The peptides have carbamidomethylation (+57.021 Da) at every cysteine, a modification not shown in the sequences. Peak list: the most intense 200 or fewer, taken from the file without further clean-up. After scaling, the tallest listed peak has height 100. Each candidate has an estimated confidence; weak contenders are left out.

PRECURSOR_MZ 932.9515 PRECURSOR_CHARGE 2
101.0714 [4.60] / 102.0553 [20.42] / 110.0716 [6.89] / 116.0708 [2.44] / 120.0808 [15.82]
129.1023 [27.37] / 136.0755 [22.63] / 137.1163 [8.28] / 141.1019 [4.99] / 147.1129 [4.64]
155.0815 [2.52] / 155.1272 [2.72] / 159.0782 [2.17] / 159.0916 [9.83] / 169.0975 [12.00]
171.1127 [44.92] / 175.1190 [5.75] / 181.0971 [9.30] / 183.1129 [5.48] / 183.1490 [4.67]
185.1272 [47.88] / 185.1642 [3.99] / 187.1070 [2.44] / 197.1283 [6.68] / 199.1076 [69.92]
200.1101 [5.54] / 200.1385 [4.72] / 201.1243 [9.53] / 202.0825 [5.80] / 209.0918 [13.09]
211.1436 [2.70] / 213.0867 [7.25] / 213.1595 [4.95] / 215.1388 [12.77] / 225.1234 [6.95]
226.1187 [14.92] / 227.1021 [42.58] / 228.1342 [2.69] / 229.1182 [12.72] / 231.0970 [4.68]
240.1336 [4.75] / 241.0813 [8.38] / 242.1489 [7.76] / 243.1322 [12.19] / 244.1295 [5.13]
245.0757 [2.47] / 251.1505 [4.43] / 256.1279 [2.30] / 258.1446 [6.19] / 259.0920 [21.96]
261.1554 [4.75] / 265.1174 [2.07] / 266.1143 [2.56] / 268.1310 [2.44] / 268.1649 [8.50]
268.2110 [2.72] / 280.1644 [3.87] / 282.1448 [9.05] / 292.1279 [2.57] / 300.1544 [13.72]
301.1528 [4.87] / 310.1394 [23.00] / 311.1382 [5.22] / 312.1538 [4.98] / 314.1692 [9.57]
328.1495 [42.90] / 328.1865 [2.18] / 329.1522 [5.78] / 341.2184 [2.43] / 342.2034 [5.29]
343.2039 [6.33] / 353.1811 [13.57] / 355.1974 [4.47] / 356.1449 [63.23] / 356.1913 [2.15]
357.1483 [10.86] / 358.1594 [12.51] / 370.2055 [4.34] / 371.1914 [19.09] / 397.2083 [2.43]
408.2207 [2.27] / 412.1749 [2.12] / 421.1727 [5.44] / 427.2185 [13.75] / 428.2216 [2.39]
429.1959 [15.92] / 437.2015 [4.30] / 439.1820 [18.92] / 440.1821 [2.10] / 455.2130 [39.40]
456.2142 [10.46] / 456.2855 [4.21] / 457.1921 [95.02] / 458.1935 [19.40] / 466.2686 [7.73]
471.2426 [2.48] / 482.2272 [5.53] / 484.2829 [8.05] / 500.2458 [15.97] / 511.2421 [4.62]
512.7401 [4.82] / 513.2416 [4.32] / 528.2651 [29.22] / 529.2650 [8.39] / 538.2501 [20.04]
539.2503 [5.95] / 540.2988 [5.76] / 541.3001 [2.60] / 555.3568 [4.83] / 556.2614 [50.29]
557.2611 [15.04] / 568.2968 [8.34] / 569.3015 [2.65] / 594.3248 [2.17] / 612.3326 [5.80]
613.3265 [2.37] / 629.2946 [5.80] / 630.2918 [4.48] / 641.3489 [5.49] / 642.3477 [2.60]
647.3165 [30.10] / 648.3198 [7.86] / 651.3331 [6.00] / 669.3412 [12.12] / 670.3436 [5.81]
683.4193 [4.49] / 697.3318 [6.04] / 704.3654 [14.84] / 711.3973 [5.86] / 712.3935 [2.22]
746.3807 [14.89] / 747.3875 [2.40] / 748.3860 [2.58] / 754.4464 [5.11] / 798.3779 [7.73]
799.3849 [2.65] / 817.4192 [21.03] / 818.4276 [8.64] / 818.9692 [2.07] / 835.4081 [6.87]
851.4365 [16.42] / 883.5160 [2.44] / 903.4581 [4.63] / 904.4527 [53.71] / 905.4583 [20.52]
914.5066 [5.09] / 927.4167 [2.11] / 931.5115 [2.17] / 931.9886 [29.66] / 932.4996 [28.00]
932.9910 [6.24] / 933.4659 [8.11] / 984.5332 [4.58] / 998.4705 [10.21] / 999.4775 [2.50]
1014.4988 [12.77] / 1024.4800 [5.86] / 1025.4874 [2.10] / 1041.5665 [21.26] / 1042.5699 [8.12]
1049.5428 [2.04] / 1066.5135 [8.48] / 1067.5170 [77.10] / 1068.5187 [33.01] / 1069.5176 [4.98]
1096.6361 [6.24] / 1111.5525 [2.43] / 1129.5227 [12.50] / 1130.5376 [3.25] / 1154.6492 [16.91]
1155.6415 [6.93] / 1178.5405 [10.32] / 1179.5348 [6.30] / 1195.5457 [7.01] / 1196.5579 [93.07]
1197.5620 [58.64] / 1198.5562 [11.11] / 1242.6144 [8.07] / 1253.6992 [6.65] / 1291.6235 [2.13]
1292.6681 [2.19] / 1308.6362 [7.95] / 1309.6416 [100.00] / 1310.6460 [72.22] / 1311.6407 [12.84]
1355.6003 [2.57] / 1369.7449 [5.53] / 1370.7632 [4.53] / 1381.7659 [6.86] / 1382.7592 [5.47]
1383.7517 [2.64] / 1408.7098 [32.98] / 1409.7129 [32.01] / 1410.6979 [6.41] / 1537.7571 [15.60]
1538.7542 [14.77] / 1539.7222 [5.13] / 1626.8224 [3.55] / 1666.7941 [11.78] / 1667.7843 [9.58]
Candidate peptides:
  TPEEVIEYSAVFWER[Label:13C(6)15N(4)] [0.99]
Mods: a heavy SILAC label on R15 | Mass error: -1.8 ppm | Matched intensity: 70% | Bonds covered: 13 of 14 | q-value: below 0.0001 | Organism: Homo sapiens | Precursor neutral mass: 1863.888 Da | Residues the ladder does not order: T1-P2
Peak annotations: 185.13: y(1), 314.17: y(2), 500.25: y(3), 647.32: y(4), 746.38: y(5), 817.42: y(6), 904.45: y(7), 1067.52: y(8), 1196.56: y(9), 1309.64: y(10), 1408.71: y(11), 1537.76: y(12), 1666.79: y(13), 199.11: b(2), 328.15: b(3), 457.19: b(4), 556.26: b(5), 669.34: b(6), 1178.54: y(9)-H2O, 1291.62: y(10)-H2O, 181.10: b(2)-H2O, 310.14: b(3)-H2O, 439.18: b(4)-H2O, 538.25: b(5)-H2O, 651.33: b(6)-H2O, 171.11: a(2), 300.15: a(3), 429.20: a(4), 528.27: a(5), 641.35: a(6), 185.16: internal-VI-CO, 201.12: internal-EV-CO, 209.09: internal-PE-H2O, 213.16: internal-VI, 215.14: internal-IE-CO, 225.12: internal-IE-H2O, 227.10: internal-PE, 229.12: internal-EV, 231.10: internal-EE-CO, 240.13: internal-SAV-H2O, 241.08: internal-EE-H2O, 243.13: internal-IE, 258.14: internal-SAV, 259.09: internal-EE, 342.20: internal-EVI, 356.14: internal-PEE, 358.16: internal-EEV, 455.21: internal-PEEV, 471.24: internal-EEVI, 568.30: internal-PEEVI, 102.06: imm(E), 120.08: imm(F), 136.08: imm(Y), 159.09: imm(W), 200.11: b(2) 13C, 329.15: b(3) 13C, 357.15: internal-PEE 13C, 440.18: b(4)-H2O 13C, 456.21: internal-PEEV 13C, 458.19: b(4) 13C, 529.27: a(5) 13C, 539.25: b(5)-H2O 13C, 557.26: b(5) 13C, 569.30: internal-PEEVI 13C, 642.35: a(6) 13C, 648.32: y(4) 13C, 670.34: b(6) 13C, 747.39: y(5) 13C, 818.43: y(6) 13C, 905.46: y(7) 13C, 1068.52: y(8) 13C, 1069.52: y(8) 13C2, 1179.53: y(9)-H2O 13C, 1197.56: y(9) 13C, 1198.56: y(9) 13C2, 1310.65: y(10) 13C, 1311.64: y(10) 13C2, 1409.71: y(11) 13C, 1538.75: y(12) 13C, 1667.78: y(13) 13C

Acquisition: Organism: Homo sapiens. Enzyme used for proteolysis: trypsin. MS2 spectra: HCD, acquired on Q Exactive.